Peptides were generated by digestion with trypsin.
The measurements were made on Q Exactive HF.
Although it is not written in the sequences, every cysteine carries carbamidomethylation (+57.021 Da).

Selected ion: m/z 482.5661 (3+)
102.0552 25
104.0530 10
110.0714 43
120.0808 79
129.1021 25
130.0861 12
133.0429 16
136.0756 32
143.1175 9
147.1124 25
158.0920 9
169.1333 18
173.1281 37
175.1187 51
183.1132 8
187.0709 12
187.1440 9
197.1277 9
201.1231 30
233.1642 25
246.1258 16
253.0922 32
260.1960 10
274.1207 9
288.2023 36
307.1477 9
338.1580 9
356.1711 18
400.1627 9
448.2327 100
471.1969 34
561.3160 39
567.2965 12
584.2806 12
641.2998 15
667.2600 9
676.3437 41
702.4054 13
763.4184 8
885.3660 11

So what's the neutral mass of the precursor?
Computed: 1444.676 Da. Method: (m/z − 1.00728) × 3.

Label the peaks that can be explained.
102.0552 is imm E, 110.0714 is imm H, 120.0808 is imm F, 133.0429 is imm C(cam), 158.0920 is y1-17, 175.1187 is y1, 187.0709 is int(GE), 246.1258 is int(LC-28), 253.0922 is int(HD), 274.1207 is int(LC), 288.2023 is y2, 338.1580 is b3-18, 356.1711 is b3, 400.1627 is int(FHD), 448.2327 is y3, 471.1969 is b4, 561.3160 is y4, 584.2806 is b5, 641.2998 is b6, 676.3437 is y5, 885.3660 is b8

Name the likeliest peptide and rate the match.
AFHDLGEDLCLR 99%

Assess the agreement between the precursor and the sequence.
The calculated value is m/z 482.5662, and the resulting error is -0.3 ppm.

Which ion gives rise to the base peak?
At m/z 448.2327: y3, corresponding to the last 3 residues (CLR), charge 1+.

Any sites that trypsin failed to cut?
No, none.

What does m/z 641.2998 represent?
m/z 641.2998 = b6; the first 6 residues (AFHDLG), charge 1+.